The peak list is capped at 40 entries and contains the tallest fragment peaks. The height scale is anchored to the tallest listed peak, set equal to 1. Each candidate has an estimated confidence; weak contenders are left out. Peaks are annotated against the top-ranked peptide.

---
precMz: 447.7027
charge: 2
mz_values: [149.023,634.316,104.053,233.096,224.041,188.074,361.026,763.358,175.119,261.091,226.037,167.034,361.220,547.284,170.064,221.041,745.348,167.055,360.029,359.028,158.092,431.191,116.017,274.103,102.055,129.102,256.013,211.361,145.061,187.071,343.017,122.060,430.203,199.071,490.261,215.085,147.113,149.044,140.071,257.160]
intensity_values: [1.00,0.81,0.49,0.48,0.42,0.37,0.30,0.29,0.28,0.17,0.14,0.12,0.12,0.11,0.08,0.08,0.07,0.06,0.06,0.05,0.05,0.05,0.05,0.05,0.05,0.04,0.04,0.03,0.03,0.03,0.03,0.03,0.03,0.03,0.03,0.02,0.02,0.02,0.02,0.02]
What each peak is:
y1 +R: 175.119
y3 +SV: 361.220
y4 +E: 490.261
y5 +G: 547.284
y6 +S: 634.316
y7 +E: 763.358
b2 +ME: 261.091
y1-NH3: 158.092
y2-NH3: 257.160
y7-H2O: 745.348
a2: 233.096
internal-SG: 145.061
internal-GE: 187.071
internal-ESG: 274.103
Imm-E: 102.055
Imm-M: 104.053
Possible peptides: {"MESGESVR": 0.99}
PTMs: none
Formula: C34H59N11O15S
Precursor error: -0.5 ppm
Share of listed intensity explained: 50%
Cleavages seen: 6 of 7
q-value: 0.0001
From protein: Uncharacterized Nudix hydrolase YvcI (yvcI, O06972)
Taxon: Bacillus subtilis
Residues whose order the peaks leave open: S6-V7

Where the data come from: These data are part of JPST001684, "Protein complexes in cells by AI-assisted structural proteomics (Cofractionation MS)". The sample material stems from Bacillus subtilis subsp. subtilis str. 168. Conditions of this sample: strain: 168. Digestion of the proteins employed trypsin. For these measurements the instrument was Q Exactive.